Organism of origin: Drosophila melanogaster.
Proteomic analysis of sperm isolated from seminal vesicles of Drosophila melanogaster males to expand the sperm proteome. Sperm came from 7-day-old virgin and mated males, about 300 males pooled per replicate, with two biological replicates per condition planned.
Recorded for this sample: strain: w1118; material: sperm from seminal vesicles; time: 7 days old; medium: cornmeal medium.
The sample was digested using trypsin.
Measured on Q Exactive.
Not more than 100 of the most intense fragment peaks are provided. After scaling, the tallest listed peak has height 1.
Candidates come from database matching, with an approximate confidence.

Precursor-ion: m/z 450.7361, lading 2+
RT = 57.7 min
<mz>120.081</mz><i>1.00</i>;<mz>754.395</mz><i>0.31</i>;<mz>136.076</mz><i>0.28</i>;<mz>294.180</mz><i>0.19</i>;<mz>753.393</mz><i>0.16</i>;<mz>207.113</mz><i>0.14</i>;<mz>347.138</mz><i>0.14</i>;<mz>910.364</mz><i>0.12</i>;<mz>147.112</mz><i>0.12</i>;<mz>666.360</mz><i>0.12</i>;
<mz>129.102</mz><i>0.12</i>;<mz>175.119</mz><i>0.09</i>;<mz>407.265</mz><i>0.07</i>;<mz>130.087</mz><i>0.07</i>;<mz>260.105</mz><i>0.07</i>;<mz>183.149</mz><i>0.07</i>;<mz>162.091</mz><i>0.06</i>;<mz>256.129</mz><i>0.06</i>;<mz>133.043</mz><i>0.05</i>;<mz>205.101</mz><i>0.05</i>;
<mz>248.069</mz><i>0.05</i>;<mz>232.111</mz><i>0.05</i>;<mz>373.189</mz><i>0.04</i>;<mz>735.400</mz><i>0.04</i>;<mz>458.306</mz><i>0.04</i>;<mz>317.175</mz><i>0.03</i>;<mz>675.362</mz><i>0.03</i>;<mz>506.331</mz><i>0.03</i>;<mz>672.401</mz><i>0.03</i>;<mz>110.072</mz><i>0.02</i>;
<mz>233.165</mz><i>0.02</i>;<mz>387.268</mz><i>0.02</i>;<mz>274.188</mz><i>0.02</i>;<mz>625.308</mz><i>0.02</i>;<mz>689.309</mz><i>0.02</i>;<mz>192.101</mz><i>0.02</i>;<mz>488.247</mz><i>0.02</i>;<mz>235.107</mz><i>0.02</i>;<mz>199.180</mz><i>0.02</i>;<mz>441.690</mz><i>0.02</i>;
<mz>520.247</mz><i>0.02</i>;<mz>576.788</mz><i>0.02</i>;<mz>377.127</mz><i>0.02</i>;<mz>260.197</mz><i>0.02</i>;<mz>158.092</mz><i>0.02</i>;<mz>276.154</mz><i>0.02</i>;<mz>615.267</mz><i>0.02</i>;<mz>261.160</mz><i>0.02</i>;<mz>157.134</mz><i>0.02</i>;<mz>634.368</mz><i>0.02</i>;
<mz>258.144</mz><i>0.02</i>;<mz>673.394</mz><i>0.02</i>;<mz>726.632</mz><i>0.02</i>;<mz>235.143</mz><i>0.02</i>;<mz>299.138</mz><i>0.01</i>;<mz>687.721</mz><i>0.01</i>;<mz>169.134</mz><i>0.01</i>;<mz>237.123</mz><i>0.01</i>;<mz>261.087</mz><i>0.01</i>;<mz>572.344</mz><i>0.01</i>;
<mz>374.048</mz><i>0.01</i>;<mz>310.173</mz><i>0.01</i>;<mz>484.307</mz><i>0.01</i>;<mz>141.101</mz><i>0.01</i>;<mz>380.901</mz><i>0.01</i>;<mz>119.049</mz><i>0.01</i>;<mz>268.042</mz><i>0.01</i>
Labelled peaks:
120.081,imm(F)
129.102,y1-H2O
130.087,y1-NH3
133.043,imm(C(cam))
147.112,y1
207.113,a2
232.111,int. C[Carbamidomethyl]V-CO
233.165,int. IF-CO
235.107,b2
248.069,int. SC[Carbamidomethyl]
260.105,int. C[Carbamidomethyl]V
261.160,int. IF
294.180,y2
347.138,int. SC[Carbamidomethyl]V
373.189,int. C[Carbamidomethyl]VI
377.127,b3-H2O
407.265,y3
506.331,y4
666.360,y5
753.393,y6
Call: FSC[Carbamidomethyl]VIFK
Confidence: 99%
Monoisotopic mass: 899.4575 Da; Precursor mass error: +0.2 ppm; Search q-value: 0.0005; Organism: Drosophila melanogaster; Observed mass: 899.458 Da; Residues the ladder does not order: none